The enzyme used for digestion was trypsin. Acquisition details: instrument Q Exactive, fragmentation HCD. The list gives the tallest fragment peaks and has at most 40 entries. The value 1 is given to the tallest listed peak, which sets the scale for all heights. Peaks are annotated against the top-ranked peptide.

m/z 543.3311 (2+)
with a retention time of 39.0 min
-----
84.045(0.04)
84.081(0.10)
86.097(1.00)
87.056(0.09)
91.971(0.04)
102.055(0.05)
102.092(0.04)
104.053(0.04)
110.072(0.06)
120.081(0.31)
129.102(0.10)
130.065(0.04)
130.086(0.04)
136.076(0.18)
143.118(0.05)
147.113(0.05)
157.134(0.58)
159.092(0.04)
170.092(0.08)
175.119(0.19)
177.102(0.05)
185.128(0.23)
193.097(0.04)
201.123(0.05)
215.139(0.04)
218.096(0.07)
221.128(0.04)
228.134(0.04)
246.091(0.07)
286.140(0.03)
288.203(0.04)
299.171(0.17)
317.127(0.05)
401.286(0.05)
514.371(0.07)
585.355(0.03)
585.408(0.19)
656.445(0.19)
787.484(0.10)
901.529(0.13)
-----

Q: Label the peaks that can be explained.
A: 175.119 (y1), 288.203 (y2), 401.286 (y3), 514.371 (y4), 585.408 (y5), 656.445 (y6), 787.484 (y7), 901.529 (y8), 185.128 (b2), 299.171 (b3), 157.134 (a2), 218.096 (int. NM-CO), 228.134 (int. IN), 246.091 (int. NM), 317.127 (int. NMA), 86.097 (Imm-L/I), 87.056 (Imm-N), 104.053 (Imm-M)

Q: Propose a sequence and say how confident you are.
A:
  AINMAALLLR 0.99

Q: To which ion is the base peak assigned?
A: The peak at m/z 86.097 belongs to Imm-L/I, i.e. the immonium ion of leucine or isoleucine.

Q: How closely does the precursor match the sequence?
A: The calculated m/z is 543.3286, so the error is +4.6 ppm.

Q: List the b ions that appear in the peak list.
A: b2 and b3.